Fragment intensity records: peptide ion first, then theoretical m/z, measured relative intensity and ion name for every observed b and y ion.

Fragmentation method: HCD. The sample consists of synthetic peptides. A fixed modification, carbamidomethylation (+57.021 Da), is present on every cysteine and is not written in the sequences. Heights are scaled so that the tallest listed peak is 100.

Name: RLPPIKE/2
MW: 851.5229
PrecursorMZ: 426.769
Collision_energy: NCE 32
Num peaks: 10
148.060 6 y1
232.653 5 b4^2
270.192 39 b2
276.155 36 y2
367.245 14 b3
464.298 5 b4
486.292 4 y4
577.382 100 b5
583.345 7 y5
705.477 8 b6

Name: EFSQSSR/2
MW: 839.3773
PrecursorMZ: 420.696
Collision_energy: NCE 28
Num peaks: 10
175.119 10 y1
239.124 3 y4^2
262.151 17 y2
277.118 8 b2
282.640 14 y5^2
349.183 90 y3
356.175 3 y6^2
477.242 30 y4
564.274 100 y5
711.342 4 y6

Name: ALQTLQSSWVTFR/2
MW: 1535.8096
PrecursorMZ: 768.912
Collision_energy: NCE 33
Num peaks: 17
175.119 23 y1
185.128 29 b2
313.187 28 b3
322.187 13 y2
414.235 25 b4
423.235 40 y3
522.303 25 y4
527.319 8 b5
655.377 2 b6
708.383 28 y5
742.409 2 b7
795.415 40 y6
882.447 80 y7
1010.505 100 y8
1123.589 47 y9
1224.637 59 y10
1352.696 10 y11